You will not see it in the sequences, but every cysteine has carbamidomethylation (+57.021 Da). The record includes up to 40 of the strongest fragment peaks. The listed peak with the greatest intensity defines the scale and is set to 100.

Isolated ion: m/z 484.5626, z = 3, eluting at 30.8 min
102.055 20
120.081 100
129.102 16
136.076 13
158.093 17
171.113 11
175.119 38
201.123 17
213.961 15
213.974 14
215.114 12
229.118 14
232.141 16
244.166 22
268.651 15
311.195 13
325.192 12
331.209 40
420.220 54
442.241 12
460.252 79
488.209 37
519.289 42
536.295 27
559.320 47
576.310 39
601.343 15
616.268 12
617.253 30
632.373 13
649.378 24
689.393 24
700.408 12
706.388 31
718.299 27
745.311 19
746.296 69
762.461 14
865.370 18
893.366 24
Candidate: RSEN[Deamidated]EEFVEVGR (95%)
Calculated monoisotopic mass: 1450.6688 Da
Mass error: -2.0 ppm
Intensity explained: 60%
Bonds covered: 8 of 11
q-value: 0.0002
Precursor neutral mass: 1450.666 Da
Residues whose order the peaks leave open: R1-N4
Fragment ions:
102.055 20 immonium E
120.081 100 immonium F
129.102 16 none
136.076 13 none
158.093 17 y1-NH3
171.113 11 none
175.119 38 y1
201.123 17 internal VE-CO
213.961 15 none
213.974 14 none
215.114 12 y2-NH3
229.118 14 internal VE
232.141 16 y2
244.166 22 none
268.651 15 none
311.195 13 none
325.192 12 none
331.209 40 y3
420.220 54 none
442.241 12 y4-H2O
460.252 79 y4
488.209 37 b4
519.289 42 none
536.295 27 none
559.320 47 y5
576.310 39 none
601.343 15 none
616.268 12 none
617.253 30 b5
632.373 13 none
649.378 24 none
689.393 24 none
700.408 12 none
706.388 31 y6
718.299 27 a6
745.311 19 none
746.296 69 b6
762.461 14 none
865.370 18 a7
893.366 24 b7

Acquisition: Monoclonal antibodies were used to immunoprecipitate their target proteins from cell culture extracts, maize or zebrafish tissue lysates. The specific bands, identified by comparison with a negative antibody control on SDS-PAGE and Western blot, were excised and analysed by LC-MS/MS to identify the antigen. The sample: material: SDS-PAGE gel band of immunoprecipitate; treatment: immunoprecipitation with monoclonal antibody; extract: antibody pull-down, in-gel digest. For digestion, trypsin was used. Fragmentation type: HCD.